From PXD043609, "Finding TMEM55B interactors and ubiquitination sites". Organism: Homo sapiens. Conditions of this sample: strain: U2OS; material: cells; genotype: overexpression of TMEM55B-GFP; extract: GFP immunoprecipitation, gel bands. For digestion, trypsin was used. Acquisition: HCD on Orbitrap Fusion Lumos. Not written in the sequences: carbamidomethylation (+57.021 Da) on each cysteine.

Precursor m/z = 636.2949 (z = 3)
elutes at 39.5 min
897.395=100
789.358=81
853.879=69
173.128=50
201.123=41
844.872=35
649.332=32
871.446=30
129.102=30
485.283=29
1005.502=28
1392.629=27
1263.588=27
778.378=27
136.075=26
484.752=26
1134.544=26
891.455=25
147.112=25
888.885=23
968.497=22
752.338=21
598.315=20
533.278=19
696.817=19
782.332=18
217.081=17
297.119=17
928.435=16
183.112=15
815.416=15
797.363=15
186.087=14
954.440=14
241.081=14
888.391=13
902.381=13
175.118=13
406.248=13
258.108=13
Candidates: {"LSEGQEEENLENEMKK": "very strong, 99%"}
Mods: none
Chemical formula: C77H127N21O33S
Precursor mass error: +0.1 ppm
Bond coverage: 12 of 15
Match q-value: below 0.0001
From protein: Rab GTPase-binding effector protein 1 (RABEP1, Q15276)
Residues: 161-176
Protein's organism: Homo sapiens
Fragment matches:
897.395	y15++
789.358	y13++
853.879	y14++
173.128	a2
201.123	b2
844.872	y14-H2O++
649.332	y5
129.102	y1-H2O
1005.502	y8
1392.629	y11
1263.588	y10
778.378	y6
1134.544	y9
891.455	y7
147.112	y1
888.885	y15-NH3++
752.338	y12-NH3++
696.817	y11++
217.081	int(SE)
183.112	b2-H2O
186.087	int(GQ)
888.391	y15-H2O++
902.381	b8
406.248	y3
258.108	int(QE)